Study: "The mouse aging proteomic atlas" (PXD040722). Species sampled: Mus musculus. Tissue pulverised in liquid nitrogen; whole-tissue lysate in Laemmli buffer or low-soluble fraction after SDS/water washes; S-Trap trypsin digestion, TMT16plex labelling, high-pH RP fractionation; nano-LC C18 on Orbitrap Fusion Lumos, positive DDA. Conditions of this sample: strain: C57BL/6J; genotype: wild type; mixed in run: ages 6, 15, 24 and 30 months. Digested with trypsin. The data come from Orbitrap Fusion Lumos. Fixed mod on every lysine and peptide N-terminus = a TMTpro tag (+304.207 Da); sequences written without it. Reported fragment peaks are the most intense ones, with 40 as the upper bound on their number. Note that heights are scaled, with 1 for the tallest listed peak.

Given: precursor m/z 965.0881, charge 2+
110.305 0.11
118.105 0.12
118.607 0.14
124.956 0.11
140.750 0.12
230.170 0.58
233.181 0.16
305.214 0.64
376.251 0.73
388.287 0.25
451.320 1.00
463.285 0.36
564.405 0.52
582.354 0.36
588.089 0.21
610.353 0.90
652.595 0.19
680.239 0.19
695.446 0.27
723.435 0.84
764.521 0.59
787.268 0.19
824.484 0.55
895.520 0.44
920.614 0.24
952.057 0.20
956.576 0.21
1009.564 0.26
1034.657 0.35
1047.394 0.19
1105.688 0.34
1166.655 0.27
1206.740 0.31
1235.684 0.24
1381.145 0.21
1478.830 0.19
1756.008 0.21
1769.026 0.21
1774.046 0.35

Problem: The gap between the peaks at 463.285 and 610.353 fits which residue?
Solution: The two peaks differ by 147.068; this matches phenylalanine (F), residue mass 147.068.

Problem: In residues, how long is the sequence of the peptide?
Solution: Peptide length = 13 residues.

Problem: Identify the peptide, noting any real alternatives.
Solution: ASFITANGVSLLK
Assignment confidence: near certain, 99%

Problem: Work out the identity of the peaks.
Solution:
305.214 → intact tag
376.251 → b1
451.320 → y1
463.285 → b2
564.405 → y2
582.354 → a3
610.353 → b3
695.446 → a4
723.435 → b4
764.521 → y4
824.484 → b5
895.520 → b6
920.614 → y6
956.576 → prec-17^2+
1009.564 → b7
1034.657 → y7
1105.688 → y8
1206.740 → y9

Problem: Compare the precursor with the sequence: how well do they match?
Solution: Expected m/z 965.0869; deviation +1.3 ppm.

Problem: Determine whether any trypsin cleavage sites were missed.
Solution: Count: 0.